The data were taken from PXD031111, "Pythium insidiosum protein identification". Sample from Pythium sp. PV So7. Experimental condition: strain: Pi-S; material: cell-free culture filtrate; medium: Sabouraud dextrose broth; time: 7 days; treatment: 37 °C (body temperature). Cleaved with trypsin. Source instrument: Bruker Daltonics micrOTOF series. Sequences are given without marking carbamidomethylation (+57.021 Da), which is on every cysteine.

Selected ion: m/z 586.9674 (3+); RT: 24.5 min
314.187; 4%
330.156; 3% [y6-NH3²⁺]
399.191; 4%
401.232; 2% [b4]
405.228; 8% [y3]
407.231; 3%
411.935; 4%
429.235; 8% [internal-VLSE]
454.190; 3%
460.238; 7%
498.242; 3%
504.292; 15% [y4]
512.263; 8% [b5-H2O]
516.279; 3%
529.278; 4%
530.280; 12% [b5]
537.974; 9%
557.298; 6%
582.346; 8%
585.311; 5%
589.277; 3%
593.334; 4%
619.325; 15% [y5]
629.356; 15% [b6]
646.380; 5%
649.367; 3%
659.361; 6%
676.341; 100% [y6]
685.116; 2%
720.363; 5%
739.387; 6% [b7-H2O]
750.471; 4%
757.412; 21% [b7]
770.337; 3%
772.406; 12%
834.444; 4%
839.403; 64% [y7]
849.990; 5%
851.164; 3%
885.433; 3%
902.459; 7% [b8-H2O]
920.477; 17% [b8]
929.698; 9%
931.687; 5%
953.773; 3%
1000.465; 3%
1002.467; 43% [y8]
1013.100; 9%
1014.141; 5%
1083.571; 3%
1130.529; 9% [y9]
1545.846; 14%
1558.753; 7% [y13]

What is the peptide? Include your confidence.
TVLSEVQYYGDVVMR [99%]

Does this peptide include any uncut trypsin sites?
No site was missed.

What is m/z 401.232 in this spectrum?
You are looking at b4 at m/z 401.232, which corresponds to the first 4 residues (TVLS), charge 1+.

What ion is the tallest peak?
The ion y6 accounts for m/z 676.341: the last 6 residues (GDVVMR), charge 1+.